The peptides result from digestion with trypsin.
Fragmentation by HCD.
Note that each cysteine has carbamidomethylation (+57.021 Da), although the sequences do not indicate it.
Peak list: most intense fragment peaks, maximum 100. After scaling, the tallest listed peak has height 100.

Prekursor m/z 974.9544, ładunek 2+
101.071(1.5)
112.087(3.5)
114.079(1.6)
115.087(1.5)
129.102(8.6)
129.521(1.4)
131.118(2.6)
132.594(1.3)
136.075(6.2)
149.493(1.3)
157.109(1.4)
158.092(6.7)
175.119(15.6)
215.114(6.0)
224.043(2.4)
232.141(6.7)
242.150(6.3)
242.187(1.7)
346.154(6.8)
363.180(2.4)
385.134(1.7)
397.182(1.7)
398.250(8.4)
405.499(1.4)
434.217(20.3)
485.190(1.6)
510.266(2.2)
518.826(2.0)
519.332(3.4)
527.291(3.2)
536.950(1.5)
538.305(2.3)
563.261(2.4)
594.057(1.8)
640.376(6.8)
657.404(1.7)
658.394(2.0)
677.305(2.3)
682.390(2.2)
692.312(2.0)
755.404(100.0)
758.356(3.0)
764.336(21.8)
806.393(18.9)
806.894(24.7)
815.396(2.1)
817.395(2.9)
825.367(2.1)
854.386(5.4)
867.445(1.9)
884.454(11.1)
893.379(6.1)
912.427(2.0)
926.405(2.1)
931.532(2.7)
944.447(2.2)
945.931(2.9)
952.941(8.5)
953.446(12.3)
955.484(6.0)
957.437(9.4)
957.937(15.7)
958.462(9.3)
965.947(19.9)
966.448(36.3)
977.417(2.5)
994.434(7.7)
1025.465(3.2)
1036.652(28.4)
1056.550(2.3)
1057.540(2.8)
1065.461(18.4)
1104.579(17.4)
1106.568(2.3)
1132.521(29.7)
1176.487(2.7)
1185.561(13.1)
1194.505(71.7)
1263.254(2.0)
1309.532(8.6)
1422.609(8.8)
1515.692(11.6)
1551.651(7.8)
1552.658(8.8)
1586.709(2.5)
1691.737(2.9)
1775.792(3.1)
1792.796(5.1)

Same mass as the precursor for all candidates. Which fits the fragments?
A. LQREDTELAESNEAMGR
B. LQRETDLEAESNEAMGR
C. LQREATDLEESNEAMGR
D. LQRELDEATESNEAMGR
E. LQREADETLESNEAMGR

It is D, LQRELDEATESNEAMGR. Matched ions (b and y): 19 for A, 19 for B, 19 for C, 26 for D and 19 for E.

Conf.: 99%
Peak assignments:
- 755.404: b6
- 1194.505: y11
- 966.448: parent-NH3 2+
- 764.336: y7
- 434.217: y4
- 965.947: parent-H2O 2+
- 1065.461: y10
- 175.119: y1
- 1185.561: b10
- 1515.692: b13
- 884.454: b7
- 1422.609: y13
- 1552.658: y14 iso1
- 1309.532: y12
- 398.250: b3
- 1551.651: y14
- 994.434: y9
- 346.154: y3-NH3
- 640.376: b5
- 158.092: y1-NH3
- 232.141: y2
- 242.150: b2
- 893.379: y8
- 215.114: y2-NH3
- 955.484: b8
- 854.386: y15 2+
- 112.087: R-NH3 immonium
- 527.291: b4
- 758.356: b13 2+
- 1176.487: y11-H2O
- 1586.709: b14
- 563.261: y5
- 363.180: y3
- 677.305: y6
- 510.266: b4-NH3
- 101.071: Q immonium
- 157.109: y1-H2O